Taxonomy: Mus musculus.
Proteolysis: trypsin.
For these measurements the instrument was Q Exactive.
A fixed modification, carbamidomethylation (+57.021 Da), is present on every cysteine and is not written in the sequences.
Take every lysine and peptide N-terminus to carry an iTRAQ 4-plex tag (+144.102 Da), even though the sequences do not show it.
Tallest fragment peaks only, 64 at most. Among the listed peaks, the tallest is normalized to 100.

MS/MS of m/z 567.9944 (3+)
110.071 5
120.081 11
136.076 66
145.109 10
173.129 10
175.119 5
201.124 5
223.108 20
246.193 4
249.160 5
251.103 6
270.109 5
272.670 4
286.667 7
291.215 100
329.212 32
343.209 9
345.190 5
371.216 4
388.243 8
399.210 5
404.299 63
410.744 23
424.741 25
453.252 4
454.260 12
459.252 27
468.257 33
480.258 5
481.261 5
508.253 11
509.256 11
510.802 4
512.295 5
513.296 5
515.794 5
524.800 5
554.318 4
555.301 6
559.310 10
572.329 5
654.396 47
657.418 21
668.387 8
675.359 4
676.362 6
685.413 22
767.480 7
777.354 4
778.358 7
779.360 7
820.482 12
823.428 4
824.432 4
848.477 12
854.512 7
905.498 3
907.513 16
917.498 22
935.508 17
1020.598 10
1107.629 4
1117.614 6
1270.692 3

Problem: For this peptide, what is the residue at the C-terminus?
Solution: Lysine, K.

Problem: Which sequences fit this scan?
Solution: SRPSLYSLSYIK 99%

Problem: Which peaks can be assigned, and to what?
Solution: [(136.076, "immonium Y"), (145.109, "intact tag"), (173.129, "SL-CO internal"), (201.124, "SL internal"), (223.108, "YS-CO internal"), (251.103, "YS internal"), (286.667, "b4++"), (291.215, "y1+"), (343.209, "b5++"), (371.216, "b2-NH3+"), (388.243, "b2+"), (404.299, "y2+"), (424.741, "b6++"), (459.252, "b7-H2O++"), (468.257, "b7++"), (515.794, "b8-H2O++"), (524.800, "b8++"), (554.318, "b4-H2O+"), (555.301, "b4-NH3+"), (559.310, "b9-H2O++"), (572.329, "b4+"), (654.396, "y4+"), (657.418, "a5+"), (668.387, "b5-NH3+"), (685.413, "b5+"), (767.480, "y5+"), (820.482, "a6+"), (848.477, "b6+"), (854.512, "y6+"), (907.513, "a7+"), (917.498, "b7-H2O+"), (935.508, "b7+"), (1117.614, "b9-H2O+")]

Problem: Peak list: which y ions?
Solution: y1, y2, y4, y5 and y6.

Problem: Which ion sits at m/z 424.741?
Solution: m/z 424.741 is assigned as b6++, that is, the first 6 residues (SRPSLY), charge 2+.

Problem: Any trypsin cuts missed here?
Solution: Missed sites: 0.